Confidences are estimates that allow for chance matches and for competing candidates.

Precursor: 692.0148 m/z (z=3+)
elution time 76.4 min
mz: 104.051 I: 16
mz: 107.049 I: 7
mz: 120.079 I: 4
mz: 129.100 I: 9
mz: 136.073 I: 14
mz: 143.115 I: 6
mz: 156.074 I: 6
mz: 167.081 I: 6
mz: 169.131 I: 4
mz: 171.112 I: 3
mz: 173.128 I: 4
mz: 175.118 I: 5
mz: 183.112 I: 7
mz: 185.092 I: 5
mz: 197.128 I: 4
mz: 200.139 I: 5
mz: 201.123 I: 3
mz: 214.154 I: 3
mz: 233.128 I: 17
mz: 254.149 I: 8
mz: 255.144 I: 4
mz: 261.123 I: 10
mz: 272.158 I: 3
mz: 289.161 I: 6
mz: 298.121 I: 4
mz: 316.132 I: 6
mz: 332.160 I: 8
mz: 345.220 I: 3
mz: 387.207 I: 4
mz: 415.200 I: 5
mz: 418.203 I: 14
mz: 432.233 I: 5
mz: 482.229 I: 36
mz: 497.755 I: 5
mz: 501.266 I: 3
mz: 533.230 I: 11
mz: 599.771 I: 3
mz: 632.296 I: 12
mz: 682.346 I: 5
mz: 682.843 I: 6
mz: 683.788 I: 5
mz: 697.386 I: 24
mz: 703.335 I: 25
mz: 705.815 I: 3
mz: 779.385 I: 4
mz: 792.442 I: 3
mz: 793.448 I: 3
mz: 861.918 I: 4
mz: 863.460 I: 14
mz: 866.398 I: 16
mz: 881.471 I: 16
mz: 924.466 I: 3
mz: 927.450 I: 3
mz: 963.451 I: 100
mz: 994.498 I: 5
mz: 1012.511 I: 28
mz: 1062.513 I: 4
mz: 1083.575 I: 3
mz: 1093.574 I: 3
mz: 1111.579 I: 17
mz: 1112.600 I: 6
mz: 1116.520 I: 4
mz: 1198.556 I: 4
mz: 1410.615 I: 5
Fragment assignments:
mz,ion
175.118,y1
289.161,y3
418.203,y4
533.230,y5
632.296,y6
703.335,y7
866.398,y8
963.451,y9
482.229,y9++
1062.513,y10
501.266,b5
697.386,b7
881.471,b9
1012.511,b10
1111.579,b11
863.460,b9-H2O
432.233,b9-H2O++
994.498,b10-H2O
497.755,b10-H2O++
1093.574,b11-H2O
167.081,SP-H2O internal
171.112,AV internal
185.092,SP internal
197.128,PV internal
233.128,PY-CO internal
261.123,PY internal
298.121,PSM-H2O internal
316.132,PSM internal
332.160,PYA internal
415.200,VPSM internal
104.051,imm(M)
136.073,imm(Y)
Possible sequences:
#1 KLDGSPVPSMVPYAVDEGGR (prob. 0.99)
Mods: none
Chemical formula: C90H144N24O30S
Monoisotopic mass: 2073.0201 Da
Precursor mass error: +1.2 ppm
Explained intensity: 75%

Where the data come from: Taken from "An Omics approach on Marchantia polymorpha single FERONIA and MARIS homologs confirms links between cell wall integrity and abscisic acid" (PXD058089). The sample derives from Marchantia polymorpha. Experimental condition: run type: fraction series; material: thallus with rhizoids; pooled conditions: Tak-1, Tak-2, Mpfer-1, Mpmri-1; extract: strong cation exchange fractionation; fraction: SCX fraction 8. The digesting enzyme was trypsin. Acquisition details: instrument Q Exactive Plus, fragmentation HCD.